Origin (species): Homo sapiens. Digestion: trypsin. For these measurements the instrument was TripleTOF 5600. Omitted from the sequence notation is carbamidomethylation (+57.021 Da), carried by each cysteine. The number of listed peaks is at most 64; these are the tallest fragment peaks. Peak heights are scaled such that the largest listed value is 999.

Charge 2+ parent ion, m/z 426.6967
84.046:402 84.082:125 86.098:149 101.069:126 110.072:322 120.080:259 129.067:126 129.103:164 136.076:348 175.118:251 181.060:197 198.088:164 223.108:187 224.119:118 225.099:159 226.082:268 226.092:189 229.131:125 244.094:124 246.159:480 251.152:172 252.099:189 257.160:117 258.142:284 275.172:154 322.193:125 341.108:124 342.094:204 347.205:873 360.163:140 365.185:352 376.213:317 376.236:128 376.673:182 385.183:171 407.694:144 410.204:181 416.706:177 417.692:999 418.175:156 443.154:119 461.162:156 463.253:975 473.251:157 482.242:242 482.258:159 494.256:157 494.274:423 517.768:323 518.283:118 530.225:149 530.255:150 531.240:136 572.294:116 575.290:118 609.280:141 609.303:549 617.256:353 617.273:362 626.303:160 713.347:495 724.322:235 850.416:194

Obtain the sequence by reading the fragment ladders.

With m/z 426.6967 and charge 2+, the precursor has a neutral mass of 851.379 Da.

Reading the y ions from the C-terminus, with water plus a proton (19.018) as the start:
y1 175.118: +156.100 = R
y2 246.159: +71.041 = A
y3 347.205: +101.046 = T
y4 494.274: +147.069 = F
y5 609.303: +115.029 = D
y6 724.322: +115.019 = D
From the last y ion to the intact peptide (MH+): 128.06 = Q

The match is the peptide QDDFTAR. Its calculated mass is 851.377 Da.

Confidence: 0.99
Peak annotations:
175.118  y1
246.159  y2
347.205  y3
494.274  y4
609.303  y5
724.322  y6
244.094  b2
229.131  y2-NH3
226.082  b2-H2O
341.108  b3-H2O
342.094  b3-NH3
101.069  a1
417.692  parent-H2O++
84.046  immonium Q-NH3
120.080  immonium F